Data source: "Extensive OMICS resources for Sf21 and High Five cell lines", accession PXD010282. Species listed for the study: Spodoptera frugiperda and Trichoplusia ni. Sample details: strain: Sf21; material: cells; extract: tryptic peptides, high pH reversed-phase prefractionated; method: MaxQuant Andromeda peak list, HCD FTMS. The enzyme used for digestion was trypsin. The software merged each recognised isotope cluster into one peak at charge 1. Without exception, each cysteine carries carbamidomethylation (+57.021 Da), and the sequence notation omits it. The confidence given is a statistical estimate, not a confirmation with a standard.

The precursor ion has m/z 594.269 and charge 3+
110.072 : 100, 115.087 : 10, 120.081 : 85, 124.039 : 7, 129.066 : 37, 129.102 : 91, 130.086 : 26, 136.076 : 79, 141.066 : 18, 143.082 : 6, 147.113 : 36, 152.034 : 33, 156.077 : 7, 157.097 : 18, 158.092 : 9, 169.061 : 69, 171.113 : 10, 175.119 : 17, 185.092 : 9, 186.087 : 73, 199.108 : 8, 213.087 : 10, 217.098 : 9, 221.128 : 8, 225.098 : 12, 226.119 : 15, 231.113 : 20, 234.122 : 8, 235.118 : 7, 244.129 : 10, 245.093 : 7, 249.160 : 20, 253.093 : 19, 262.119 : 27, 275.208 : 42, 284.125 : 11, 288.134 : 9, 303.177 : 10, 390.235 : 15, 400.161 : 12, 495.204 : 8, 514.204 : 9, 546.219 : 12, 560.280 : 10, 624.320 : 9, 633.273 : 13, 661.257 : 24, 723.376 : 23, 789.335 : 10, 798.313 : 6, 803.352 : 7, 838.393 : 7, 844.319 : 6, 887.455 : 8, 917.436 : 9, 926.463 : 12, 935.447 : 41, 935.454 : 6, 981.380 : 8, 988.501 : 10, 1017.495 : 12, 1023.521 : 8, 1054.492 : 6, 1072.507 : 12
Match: GQFNFDHPDAFDDKK
Confidence: high
Lower-ranked matches: nothing close
Elemental formula: C80H109N21O26 | Calculated mass: 1779.7853 Da | Backbone bonds with an ion: 7 of 14 | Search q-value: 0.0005 | Measured neutral mass: 1779.785 Da | Order not fixed by the main ion series: G1-Q2, F3-D6, D9-D12
Peak annotations:
110.072: imm(H)
129.102: y1-H2O
120.081: imm(F)
186.087: b2
169.061: b2-NH3
275.208: y2
935.447: y8
147.113: y1
262.119: internal FN
130.086: y1-NH3
253.093: internal DH
390.235: y3
546.219: internal PDAFD
1072.507: y9
225.098: internal DH-CO
400.161: internal FDH
284.125: internal PDA
213.087: internal PD
244.129: y4-H2O^2
185.092: internal PD-CO
158.092: a2
514.204: internal NFDH
917.436: y8-H2O
234.122: internal FN-CO
235.118: internal HP
838.393: y7
1054.492: y9-H2O